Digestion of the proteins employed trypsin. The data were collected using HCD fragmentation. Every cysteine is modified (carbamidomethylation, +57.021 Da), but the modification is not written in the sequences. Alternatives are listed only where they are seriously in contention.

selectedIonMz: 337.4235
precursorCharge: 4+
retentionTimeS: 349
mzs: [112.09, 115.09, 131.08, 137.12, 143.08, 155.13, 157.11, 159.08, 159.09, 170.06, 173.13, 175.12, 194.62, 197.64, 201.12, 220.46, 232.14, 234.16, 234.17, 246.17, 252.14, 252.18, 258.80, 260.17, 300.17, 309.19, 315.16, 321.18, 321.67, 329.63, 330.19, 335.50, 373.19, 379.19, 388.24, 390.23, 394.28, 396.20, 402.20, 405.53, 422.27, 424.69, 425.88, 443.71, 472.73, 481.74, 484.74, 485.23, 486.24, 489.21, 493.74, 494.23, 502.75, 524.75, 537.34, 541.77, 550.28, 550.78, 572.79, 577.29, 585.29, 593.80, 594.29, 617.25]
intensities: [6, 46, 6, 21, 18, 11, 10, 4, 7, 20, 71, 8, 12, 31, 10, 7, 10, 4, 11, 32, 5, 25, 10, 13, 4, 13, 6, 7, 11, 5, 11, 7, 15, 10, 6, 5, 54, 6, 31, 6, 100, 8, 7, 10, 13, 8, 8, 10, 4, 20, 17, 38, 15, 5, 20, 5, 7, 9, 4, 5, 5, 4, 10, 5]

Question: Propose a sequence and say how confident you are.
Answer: AASLTEDRDRGR
Confidence: 0.99
Alternatives: none

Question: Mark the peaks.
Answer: 115.09 = a2, 494.23 = y8-NH3++, 402.20 = y10+++, 143.08 = b2, 493.74 = y8-H2O++, 373.19 = y9+++, 502.75 = y8++, 194.62 = y3++, 321.67 = y5-NH3++, 330.19 = y5++, 594.29 = y10-NH3++, 443.71 = y7-NH3++, 232.14 = y2, 379.19 = y6-NH3++, 258.80 = y6+++, 157.11 = y1-H2O, 550.78 = y9-NH3++, 175.12 = y1, 425.88 = y11+++, 321.18 = y5-H2O++, 335.50 = y8+++, 220.46 = y5+++, 550.28 = y9-H2O++, 388.24 = y3, 112.09 = Imm-R-NH3, 252.14 = y4++, 486.24 = y4-NH3, 593.80 = y10-H2O++

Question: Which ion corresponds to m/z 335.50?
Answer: Assignment for m/z 335.50: y8+++, i.e. the last 8 residues (TEDRDRGR), charge 3+.